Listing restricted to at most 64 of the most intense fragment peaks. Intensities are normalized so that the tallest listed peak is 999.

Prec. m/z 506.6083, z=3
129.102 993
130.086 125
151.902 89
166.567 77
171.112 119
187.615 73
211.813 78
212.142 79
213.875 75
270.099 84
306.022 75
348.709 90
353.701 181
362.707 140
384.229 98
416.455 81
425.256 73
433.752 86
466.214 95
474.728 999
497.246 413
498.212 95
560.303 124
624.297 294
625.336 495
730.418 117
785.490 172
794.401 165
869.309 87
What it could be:
#1 RPQDKVAVSDM[+15.9949]KK [90%]
Modified residues: oxidation on M11 | Calculated monoisotopic mass: 1516.8032 Da | Mass error: -0.1 ppm | Explained intensity: 52% | Cleavages seen: 4 of 12 | Protein: Cytoplasmic aconitate hydratase (ACO1, P21399) | Organism: Homo sapiens
Marked peaks:
129.102 993 y1-18
130.086 125 y1-17
151.902 89 ?
166.567 77 ?
171.112 119 ?
187.615 73 ?
211.813 78 ?
212.142 79 ?
213.875 75 ?
270.099 84 ?
306.022 75 ?
348.709 90 ?
353.701 181 b6-18^2
362.707 140 b6^2
384.229 98 ?
416.455 81 ?
425.256 73 ?
433.752 86 ?
466.214 95 ?
474.728 999 ?
497.246 413 b4
498.212 95 ?
560.303 124 y5-64
624.297 294 y5
625.336 495 b5
730.418 117 ?
785.490 172 ?
794.401 165 y7
869.309 87 ?

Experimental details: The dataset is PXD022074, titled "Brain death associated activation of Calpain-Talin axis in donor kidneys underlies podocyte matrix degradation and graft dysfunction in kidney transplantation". Sample origin: Homo sapiens. Experimental condition: run type: fraction series; material: kidney cortex biopsy, pooled; fraction: gel slice 08. Digestion enzyme: trypsin. These spectra were measured on Q Exactive HF.